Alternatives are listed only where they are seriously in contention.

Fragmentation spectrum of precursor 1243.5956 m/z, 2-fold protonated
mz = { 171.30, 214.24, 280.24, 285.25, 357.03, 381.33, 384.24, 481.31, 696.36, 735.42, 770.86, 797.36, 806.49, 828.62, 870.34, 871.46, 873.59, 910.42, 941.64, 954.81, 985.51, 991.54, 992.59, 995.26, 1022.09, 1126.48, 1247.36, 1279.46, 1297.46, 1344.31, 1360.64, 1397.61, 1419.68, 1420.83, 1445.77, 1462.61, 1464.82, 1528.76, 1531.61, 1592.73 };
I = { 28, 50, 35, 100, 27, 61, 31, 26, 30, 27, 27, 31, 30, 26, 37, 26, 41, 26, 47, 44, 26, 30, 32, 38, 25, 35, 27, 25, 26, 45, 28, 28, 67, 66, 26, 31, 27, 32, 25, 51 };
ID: VNAVNPTVVM(+15.99)TSMGQATWSDPHK
Certainty: 65%
Other contenders: VNAVNPTVVMTSM(+15.99)GQATWSDPHK [30%]
The doubt is over which residue is modified.
Protein match: L-xylulose reductase (DCXR, Q7Z4W1); Organism: Homo sapiens
Fragment ions for the first candidate: y3 at 381.33, y7 at 870.34, y8 at 941.64, y10 at 1126.48, y12 at 1344.31, y13 at 1445.77, y14 at 1592.73, y18^2+ at 995.26, b2 at 214.24, b3 at 285.25, b4 at 384.24, b7 at 696.36, b13 at 1360.64, b5-NH3 at 481.31, b15-NH3 at 1528.76, y7 iso1 at 871.46

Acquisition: The sample derives from Homo sapiens. Proteins were subjected to digestion with trypsin. For these measurements the instrument was Orbitrap Fusion and fragmentation was done by HCD. The fragment scans are low resolution (about ±0.5 m/z).